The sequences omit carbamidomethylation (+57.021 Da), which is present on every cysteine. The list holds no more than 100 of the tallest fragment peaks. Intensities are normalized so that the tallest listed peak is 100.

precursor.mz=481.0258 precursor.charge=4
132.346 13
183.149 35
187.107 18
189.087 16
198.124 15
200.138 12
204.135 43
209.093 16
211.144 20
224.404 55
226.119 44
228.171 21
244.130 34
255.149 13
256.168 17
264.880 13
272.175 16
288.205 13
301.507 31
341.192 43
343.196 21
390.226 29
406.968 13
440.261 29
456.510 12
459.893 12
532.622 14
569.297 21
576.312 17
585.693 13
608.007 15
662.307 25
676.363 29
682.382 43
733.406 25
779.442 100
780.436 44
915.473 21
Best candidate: VKVDKSELDKPLEVHGK
Probability: 0.99
Modified residues: none; Monoisotopic mass: 1920.0680 Da; Mass error: +3.2 ppm; Matched intensity: 50%; Cleavages seen: 9 of 16; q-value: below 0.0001; Precursor neutral mass: 1920.074 Da
Peaks accounted for: 187.107 is y2-NH3; 204.135 is y2; 211.144 is b2-NH3; 228.171 is b2; 244.130 is DK internal; 341.192 is y3; 343.196 is KVD internal; 390.226 is y7 2+; 440.261 is y4; 569.297 is y5; 576.312 is PLEVH internal; 608.007 is y16 3+; 676.363 is y12 2+; 682.382 is y6; 779.442 is y7

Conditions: The sample comes from Streptomyces peucetius subsp. caesius. Digestion of the proteins employed trypsin. The fragmentation method was HCD, and the measurements were made on Q Exactive HF.